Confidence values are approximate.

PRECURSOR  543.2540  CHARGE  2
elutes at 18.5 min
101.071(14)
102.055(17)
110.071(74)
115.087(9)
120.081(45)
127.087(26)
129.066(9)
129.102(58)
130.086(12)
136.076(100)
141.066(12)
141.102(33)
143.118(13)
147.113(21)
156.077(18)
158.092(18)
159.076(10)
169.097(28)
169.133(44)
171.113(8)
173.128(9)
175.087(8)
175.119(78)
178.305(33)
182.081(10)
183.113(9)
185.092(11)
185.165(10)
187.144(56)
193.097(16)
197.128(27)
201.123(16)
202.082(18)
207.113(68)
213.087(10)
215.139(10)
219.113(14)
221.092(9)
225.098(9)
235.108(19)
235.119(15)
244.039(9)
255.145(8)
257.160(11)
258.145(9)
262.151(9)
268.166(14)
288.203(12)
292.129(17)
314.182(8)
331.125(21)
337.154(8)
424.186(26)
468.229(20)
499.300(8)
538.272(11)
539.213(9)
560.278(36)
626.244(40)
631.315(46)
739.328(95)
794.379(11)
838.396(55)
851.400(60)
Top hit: SFGYAGGPSSR (confidence 99%)
PTMs: none
Chemical formula: C47H68N14O16
Calculated monoisotopic mass: 1084.4938 Da
Precursor error: -0.3 ppm
Intensity explained: 32%
Cleavages seen: 6 of 10
Termini: one end was not made by the enzyme
What each peak is: y1 (175.119); y2 (262.151); y6 (560.278); y7 (631.315); y8 (794.379); y9 (851.400); b2 (235.108); b3 (292.129); y1-NH3 (158.092); a2 (207.113); Imm-F (120.081); Imm-Y (136.076)

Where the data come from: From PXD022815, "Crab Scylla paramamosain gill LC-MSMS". Taxonomy: Scylla paramamosain. The proteins had been digested by trypsin. Data were collected with HCD fragmentation on Orbitrap Fusion Lumos.